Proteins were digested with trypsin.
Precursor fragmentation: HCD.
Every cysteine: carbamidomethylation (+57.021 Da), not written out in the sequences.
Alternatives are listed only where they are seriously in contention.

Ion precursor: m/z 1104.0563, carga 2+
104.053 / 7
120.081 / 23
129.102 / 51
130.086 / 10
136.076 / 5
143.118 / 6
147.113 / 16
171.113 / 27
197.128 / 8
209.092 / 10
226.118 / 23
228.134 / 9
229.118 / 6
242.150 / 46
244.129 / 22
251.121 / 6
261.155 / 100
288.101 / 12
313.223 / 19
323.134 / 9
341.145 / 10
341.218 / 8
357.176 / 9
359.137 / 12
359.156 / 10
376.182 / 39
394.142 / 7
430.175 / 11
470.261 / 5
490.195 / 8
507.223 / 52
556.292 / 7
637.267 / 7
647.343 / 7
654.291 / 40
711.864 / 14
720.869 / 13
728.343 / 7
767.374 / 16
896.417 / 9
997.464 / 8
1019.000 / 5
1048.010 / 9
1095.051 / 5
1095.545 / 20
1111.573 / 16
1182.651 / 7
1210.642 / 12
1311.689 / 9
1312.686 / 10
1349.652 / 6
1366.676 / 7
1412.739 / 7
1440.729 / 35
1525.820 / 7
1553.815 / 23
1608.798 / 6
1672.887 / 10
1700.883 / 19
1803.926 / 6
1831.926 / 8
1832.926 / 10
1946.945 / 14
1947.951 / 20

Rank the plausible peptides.
IGAVEEELNRVTELFMDNK [0.99]

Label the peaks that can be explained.
104.053 [immonium M] | 120.081 [immonium F] | 129.102 [y1-H2O] | 130.086 [y1-NH3] | 143.118 [a2] | 147.113 [y1] | 171.113 [b2] | 228.134 [int. LN] | 229.118 [int. VE] | 242.150 [b3] | 244.129 [y2-NH3] | 261.155 [y2] | 313.223 [a4] | 341.218 [b4] | 357.176 [int. ELN] | 359.156 [y3-NH3] | 376.182 [y3] | 394.142 [int. FMD] | 470.261 [b5] | 490.195 [y4-NH3] | 507.223 [y4] | 556.292 [b10^2+] | 637.267 [y5-NH3] | 647.343 [b12-H2O^2+] | 654.291 [y5] | 711.864 [b13-H2O^2+] | 720.869 [b13^2+] | 728.343 [b7] | 767.374 [y6] | 896.417 [y7] | 997.464 [y8] | 1019.000 [y17^2+] | 1095.051 [parent-H2O^2+] | 1095.545 [parent-NH3^2+] | 1111.573 [b10] | 1182.651 [a11] | 1210.642 [b11] | 1311.689 [b12] | 1312.686 [b12 iso1] | 1349.652 [y11-NH3] | 1366.676 [y11] | 1412.739 [a13] | 1440.729 [b13] | 1525.820 [a14] | 1553.815 [b14] | 1608.798 [y13] | 1672.887 [a15] | 1700.883 [b15] | 1803.926 [a16] | 1831.926 [b16] | 1832.926 [b16 iso1] | 1946.945 [b17] | 1947.951 [y16-H2O]

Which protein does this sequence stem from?
Kinesin-like protein KIF11 (KIF11, P52732), residues 426 to 444.

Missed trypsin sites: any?
Missed cleavage count: 1; located after R10.

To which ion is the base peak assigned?
The ion at m/z 261.155 is y2, corresponding to the last 2 residues (NK), charge 1+.

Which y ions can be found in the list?
y1, y2, y3, y4, y5, y6, y7, y8, y11, y13 and y17.